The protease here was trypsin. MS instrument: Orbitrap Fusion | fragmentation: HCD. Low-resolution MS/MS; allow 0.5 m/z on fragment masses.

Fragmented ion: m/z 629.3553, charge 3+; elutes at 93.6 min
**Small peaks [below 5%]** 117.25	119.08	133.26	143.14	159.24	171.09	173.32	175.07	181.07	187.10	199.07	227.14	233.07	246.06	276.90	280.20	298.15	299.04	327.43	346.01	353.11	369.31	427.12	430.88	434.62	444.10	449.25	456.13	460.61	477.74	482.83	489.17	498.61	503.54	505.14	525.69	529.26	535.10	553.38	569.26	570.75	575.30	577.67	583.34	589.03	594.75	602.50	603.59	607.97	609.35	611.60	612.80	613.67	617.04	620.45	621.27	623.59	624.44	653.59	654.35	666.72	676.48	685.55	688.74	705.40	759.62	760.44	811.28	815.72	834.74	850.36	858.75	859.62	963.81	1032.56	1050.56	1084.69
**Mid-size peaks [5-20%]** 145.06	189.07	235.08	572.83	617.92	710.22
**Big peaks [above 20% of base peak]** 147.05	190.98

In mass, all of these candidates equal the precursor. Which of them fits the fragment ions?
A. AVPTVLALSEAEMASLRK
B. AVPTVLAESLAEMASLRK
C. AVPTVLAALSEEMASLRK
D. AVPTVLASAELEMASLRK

AVPTVLAALSEEMASLRK, candidate C.

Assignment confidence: confident
Ions assigned: 143.14 a(2); 147.05 y(1); 171.09 b(2); 525.69 y(9) 2+; 553.38 a(6); 572.83 y(16) 3+; 617.92 y(11) 2+; 623.59 prec-H2O 3+; 653.59 y(12) 2+; 710.22 y(13) 2+; 759.62 y(14) 2+; 858.75 y(16) 2+; 1050.56 y(9)